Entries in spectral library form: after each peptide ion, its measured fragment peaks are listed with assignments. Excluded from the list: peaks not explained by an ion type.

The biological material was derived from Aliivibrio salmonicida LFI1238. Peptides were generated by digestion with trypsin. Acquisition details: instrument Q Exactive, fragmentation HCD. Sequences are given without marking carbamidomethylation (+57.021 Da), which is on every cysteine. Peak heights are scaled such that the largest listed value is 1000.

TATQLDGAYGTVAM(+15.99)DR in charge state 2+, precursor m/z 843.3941
145.097 351 [a2]
155.081 57 [b2-18]
173.092 717 [b2]
175.119 444 [y1]
212.103 318 [TQ-18 internal]
214.156 103 [QL-28 internal]
229.118 51 [LD internal]
230.114 1000 [TQ internal]
242.150 104 [QL internal]
256.129 309 [b3-18]
274.139 178 [b3]
283.140 134 [ATQ-18 internal]
290.146 121 [y2]
301.151 75 [ATQ internal]
325.187 68 [TQL-18 internal]
343.198 85 [TQL internal]
357.177 80 [QLD internal]
384.188 404 [b4-18]
402.198 153 [b4]
414.235 66 [ATQL internal]
437.181 79 [y3]
444.220 143 [y4-64]
458.224 111 [TQLD internal]
497.271 103 [b5-18]
508.219 314 [y4]
515.284 130 [b5]
543.288 82 [y5-64]
607.287 120 [y5]
612.298 85 [b6-18]
644.336 67 [y6-64]
697.821 68 [y13-18^2+]
701.357 494 [y7-64]
708.334 123 [y6]
740.358 68 [b8-18]
758.366 71 [b8]
765.356 676 [y7]
864.421 534 [y8-64]
928.420 725 [y8]
935.460 160 [y9-64]
992.479 610 [y10-64]
999.456 113 [y9]
1056.478 461 [y10]
1107.507 582 [y11-64]
1171.506 646 [y11]
1220.592 344 [y12-64]
1284.591 360 [y12]
Match confidence: 99%

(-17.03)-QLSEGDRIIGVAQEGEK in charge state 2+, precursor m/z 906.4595
129.102 1000 [y1-18]
130.086 470 [y1-17]
147.113 741 [y1]
187.071 175 [EG internal]
197.128 129 [a2]
199.180 124 [II-28 internal]
200.103 200 [AQ internal]
201.123 101 [LS internal]
227.176 105 [II internal]
228.134 280 [GVA internal]
258.108 114 [QE internal]
258.145 300 [y2-18]
276.155 160 [y2]
333.177 848 [y3]
341.217 112 [IGVA internal]
444.209 240 [y4-18]
462.219 394 [y4]
573.250 155 [y5-17]
590.278 132 [y5]
600.341 233 [y11^2+]
661.314 496 [y6]
686.364 164 [y13^2+]
769.346 195 [b7]
817.405 382 [y8]
882.434 166 [b8]
897.456 165 [parent-18^2+]
930.488 141 [y9]
967.522 164 [a9]
995.516 418 [b9]
1052.538 282 [b10]
1123.612 321 [a11]
1151.606 571 [b11]
1194.652 116 [a12]
1222.644 340 [b12]
1322.713 121 [a13]
1350.704 253 [b13]
1451.751 148 [a14]
1479.746 285 [b14]
1536.765 108 [b15]
1537.769 115 [b15 isotope]
1665.809 237 [b16]
Match confidence: 99%

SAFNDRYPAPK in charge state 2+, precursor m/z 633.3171
101.108 116 [K immonium]
120.081 502 [F immonium]
129.102 536 [y1-18]
130.086 150 [y1-17]
131.082 196 [a2]
136.076 33 [Y immonium]
147.113 309 [y1]
159.076 99 [b2]
169.098 33 [PA internal]
226.155 227 [y2-18]
227.138 26 [y2-17]
244.166 1000 [y2]
262.119 39 [FN internal]
366.213 29 [y6^2+]
412.255 39 [y4]
480.750 31 [y8^2+]
554.282 109 [y9^2+]
624.808 30 [parent-17^2+]
691.315 100 [b6]
731.421 32 [y6]
854.380 28 [b7]
960.492 32 [y8]
994.475 143 [a9]
1022.469 265 [b9]
Match confidence: 99%